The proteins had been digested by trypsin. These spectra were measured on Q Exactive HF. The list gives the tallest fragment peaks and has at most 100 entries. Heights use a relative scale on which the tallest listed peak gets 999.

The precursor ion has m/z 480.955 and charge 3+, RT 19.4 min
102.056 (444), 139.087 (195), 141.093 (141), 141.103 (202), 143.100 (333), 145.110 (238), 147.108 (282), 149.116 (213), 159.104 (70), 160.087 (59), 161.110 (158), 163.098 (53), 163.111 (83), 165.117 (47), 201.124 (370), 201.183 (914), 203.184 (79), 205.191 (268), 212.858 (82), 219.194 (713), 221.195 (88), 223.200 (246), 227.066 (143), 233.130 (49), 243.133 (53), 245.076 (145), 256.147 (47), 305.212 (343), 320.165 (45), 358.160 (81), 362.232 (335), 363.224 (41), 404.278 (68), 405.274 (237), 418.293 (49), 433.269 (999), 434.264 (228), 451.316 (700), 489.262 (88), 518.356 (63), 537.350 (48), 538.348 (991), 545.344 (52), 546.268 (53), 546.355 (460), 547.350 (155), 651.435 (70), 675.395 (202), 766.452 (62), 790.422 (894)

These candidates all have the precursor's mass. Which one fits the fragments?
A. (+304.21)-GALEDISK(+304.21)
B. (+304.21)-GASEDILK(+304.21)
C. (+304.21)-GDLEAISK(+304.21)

Option A.

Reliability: 99%
Assignments: 433.269 -> b2 | 538.348 -> y2 | 790.422 -> b5 | 451.316 -> y1 | 546.355 -> b3 | 102.056 -> imm E | 201.124 -> IS internal | 305.212 -> whole tag | 362.232 -> b1 | 405.274 -> a2 | 675.395 -> b4 | 245.076 -> ED internal | 227.066 -> ED-H2O internal | 358.160 -> LED internal | 651.435 -> y3 | 518.356 -> a3 | 766.452 -> y4 | 243.133 -> LE internal